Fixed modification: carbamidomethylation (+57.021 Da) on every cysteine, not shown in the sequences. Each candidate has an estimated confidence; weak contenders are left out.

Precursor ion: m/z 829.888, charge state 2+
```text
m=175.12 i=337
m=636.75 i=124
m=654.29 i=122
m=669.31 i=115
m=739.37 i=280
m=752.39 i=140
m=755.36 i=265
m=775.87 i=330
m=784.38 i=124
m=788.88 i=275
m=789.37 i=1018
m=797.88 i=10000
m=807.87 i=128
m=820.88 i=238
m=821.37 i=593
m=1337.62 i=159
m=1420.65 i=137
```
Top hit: RTPM[+15.9949]CAHCNQVIR [60%]
Observed mass: 1657.761 Da
Labelled peaks: y(1) 175.12, b(10)++ 636.75, b(6)-CH4SO 669.31, precursor-CH4SO++ 797.88, precursor-H2O++ 820.88, precursor-NH3++ 821.37, y(11)-CH4SO 1337.62, b(12)-CH4SO 1420.65

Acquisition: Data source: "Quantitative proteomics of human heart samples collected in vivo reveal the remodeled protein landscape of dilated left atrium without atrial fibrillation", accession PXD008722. The analysed material came from Homo sapiens. Recorded for this sample: material: right atrium biopsy; clinical group: mitral valve regurgitation; fraction: 3. Enzymatic digestion was performed using trypsin. Instrument: Q Exactive, HCD.